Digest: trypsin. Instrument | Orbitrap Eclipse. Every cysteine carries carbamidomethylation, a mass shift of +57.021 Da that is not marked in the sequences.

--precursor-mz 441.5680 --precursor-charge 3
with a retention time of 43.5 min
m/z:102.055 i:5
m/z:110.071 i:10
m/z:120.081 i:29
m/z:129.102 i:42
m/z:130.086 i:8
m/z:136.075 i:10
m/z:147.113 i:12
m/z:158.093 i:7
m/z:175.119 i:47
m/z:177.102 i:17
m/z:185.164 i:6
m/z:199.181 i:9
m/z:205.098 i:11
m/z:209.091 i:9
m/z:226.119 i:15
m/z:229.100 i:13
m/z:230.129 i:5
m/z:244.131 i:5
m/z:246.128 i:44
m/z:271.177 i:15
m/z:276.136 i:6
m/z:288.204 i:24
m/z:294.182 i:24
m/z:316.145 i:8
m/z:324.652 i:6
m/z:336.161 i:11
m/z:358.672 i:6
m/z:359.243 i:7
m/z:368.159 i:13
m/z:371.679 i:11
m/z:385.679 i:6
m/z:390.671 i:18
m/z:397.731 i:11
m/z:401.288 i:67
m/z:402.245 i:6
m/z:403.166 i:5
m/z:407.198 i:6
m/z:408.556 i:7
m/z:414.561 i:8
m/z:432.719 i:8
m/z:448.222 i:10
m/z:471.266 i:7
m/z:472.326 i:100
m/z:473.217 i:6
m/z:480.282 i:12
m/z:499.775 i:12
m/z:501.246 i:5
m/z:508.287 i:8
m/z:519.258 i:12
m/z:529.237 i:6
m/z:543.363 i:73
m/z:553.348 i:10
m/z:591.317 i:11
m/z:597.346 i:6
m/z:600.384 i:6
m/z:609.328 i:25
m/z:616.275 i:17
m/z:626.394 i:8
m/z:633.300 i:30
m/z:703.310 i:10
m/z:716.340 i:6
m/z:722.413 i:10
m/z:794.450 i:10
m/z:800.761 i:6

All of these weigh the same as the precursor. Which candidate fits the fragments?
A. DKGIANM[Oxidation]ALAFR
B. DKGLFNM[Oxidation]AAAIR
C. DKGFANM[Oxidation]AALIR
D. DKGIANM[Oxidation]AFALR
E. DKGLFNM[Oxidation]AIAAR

C = DKGFANM[Oxidation]AALIR. Looking at matched b and y ions, we get 2 for A, 4 for B, 10 for C, 4 for D and 2 for E.

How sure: almost certain
Fragment matches: 120.081 (imm. F); 158.093 (y1-NH3); 175.119 (y1); 177.102 (internal GF-CO); 205.098 (internal GF); 226.119 (b2-H2O); 244.131 (b2); 271.177 (y2-NH3); 276.136 (internal GFA); 288.204 (y2); 390.671 (b7²⁺); 401.288 (y3); 448.222 (b4); 472.326 (y4); 501.246 (b5-H2O); 519.258 (b5); 543.363 (y5); 616.275 (b6-NH3); 633.300 (b6); 716.340 (b7-CH4SO)
Probable co-eluting peptide: CLESVFK (2+), giving 147.113 (y1); 294.182 (y2); 403.166 (b3); 480.282 (y4); 609.328 (y5); 722.413 (y6)